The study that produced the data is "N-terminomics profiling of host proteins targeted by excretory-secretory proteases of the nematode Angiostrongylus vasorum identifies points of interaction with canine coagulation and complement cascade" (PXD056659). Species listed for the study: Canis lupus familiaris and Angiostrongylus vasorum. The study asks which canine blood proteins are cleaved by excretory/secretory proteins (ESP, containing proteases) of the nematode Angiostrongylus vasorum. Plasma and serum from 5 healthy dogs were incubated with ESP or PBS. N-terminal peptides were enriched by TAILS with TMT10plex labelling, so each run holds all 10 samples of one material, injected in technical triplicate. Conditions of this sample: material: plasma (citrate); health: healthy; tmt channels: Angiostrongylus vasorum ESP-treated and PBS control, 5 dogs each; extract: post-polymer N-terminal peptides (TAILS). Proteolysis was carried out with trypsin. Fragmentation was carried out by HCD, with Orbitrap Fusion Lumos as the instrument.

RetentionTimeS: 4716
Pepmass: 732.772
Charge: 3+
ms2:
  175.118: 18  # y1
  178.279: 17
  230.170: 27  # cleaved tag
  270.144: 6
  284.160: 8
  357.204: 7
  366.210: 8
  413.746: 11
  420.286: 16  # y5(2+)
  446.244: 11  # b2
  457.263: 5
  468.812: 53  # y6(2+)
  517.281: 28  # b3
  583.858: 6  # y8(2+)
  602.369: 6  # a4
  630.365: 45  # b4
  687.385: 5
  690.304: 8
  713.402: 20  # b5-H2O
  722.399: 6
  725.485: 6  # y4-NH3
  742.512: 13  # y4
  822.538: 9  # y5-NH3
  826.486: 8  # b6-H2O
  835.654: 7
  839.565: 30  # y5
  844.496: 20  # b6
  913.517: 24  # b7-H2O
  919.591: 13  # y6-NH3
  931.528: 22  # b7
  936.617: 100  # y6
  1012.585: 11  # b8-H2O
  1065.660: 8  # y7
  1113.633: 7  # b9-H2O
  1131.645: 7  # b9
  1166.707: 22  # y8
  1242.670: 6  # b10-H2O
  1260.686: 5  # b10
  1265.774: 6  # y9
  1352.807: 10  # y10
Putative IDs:
1. [TMT6plex]-SEAITLSVTEPPPK[TMT6plex]IR (firm)
Calculated mass: 2195.2931 Da | Matched intensity: 86% | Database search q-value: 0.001 | Source protein: Fc receptor like 2 (LOC490399, A0A8C0YZN7) | Protein positions: 421-436 | Stretches of unproven order: S1-E2, T5-L6, P13-I15